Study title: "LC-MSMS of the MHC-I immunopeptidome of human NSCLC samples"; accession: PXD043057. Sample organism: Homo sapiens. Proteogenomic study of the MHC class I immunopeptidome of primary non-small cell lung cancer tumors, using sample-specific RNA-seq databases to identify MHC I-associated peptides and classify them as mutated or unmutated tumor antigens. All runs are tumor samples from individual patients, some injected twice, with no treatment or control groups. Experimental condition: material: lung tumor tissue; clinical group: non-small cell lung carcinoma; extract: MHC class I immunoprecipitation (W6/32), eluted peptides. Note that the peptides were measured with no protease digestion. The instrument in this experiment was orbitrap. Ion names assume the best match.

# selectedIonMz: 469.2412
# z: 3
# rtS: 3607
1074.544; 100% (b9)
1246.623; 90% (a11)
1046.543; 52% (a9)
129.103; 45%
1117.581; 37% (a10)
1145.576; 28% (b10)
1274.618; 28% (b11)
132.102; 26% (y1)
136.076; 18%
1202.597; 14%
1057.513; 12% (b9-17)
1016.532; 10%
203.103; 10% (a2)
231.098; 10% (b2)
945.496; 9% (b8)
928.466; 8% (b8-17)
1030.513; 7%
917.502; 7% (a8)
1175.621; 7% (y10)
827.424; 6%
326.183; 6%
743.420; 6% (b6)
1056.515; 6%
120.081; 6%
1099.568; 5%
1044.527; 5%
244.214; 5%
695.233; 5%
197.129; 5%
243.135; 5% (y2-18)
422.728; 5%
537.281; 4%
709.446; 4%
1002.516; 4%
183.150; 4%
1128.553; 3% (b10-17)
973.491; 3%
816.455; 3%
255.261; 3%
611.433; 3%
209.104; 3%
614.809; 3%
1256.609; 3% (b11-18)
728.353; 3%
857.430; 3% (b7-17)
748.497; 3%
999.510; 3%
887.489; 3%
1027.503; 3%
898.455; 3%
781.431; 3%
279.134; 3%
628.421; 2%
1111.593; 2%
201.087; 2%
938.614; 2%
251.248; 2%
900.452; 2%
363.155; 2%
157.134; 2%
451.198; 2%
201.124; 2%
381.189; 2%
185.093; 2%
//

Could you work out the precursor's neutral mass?
Mass (neutral) 1404.702 Da, computed as (m/z − 1.00728) × 3.

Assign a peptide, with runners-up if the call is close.
1) TEVTRRMAEAEL (prob. 99%)

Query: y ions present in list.
y1 and y10.

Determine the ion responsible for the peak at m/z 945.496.
Peak at m/z 945.496, assigned b8: the first 8 residues (TEVTRRMA), charge 1+.

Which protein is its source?
Caspase-14 (CASP14, P31944), residues 207 to 218.